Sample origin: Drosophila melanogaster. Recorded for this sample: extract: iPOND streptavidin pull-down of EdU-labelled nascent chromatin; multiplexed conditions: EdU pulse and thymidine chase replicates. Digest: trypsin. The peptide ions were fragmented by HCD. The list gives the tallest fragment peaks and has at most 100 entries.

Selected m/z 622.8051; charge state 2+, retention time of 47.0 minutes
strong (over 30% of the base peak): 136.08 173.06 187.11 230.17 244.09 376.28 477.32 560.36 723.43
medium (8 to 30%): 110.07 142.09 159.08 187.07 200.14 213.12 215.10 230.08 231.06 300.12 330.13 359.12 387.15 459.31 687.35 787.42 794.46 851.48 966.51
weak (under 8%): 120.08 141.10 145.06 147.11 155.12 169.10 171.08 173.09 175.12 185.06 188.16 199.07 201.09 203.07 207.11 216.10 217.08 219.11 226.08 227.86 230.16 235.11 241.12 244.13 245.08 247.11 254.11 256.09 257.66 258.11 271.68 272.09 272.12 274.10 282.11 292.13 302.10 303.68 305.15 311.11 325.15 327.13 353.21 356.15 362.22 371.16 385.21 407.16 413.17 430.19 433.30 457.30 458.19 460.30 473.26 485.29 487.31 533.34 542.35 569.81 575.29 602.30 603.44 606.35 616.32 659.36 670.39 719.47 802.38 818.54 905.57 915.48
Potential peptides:
* DVDGAYM[Oxidation]TK[TMT6plex] | very strong
Mass error: -0.1 ppm
Explained intensity: 59%
Backbone bonds with an ion: 6 of 8
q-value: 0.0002
Protein: Keratin, type II cytoskeletal 1 (KRT1, P04264)
Residues: 290-298
Organism: Homo sapiens
Annotated peaks:
  136.08 Y immonium
  187.11 a2
  215.10 b2
  230.17 tag ion
  244.09 int(DGA)
  272.12 int(VDG)
  292.13 int(GAY)
  330.13 b3
  376.28 y1
  385.21 y4-H2O++
  387.15 b4
  407.16 int(DGAY)
  430.19 a5
  458.19 b5
  459.31 y2-H2O
  460.30 y2-NH3
  477.32 y2
  560.36 y3-CH4SO
  606.35 y3-H2O
  723.43 y4-CH4SO
  787.42 y4
  794.46 y5-CH4SO
  851.48 y6-CH4SO
  915.48 y6
  966.51 y7-CH4SO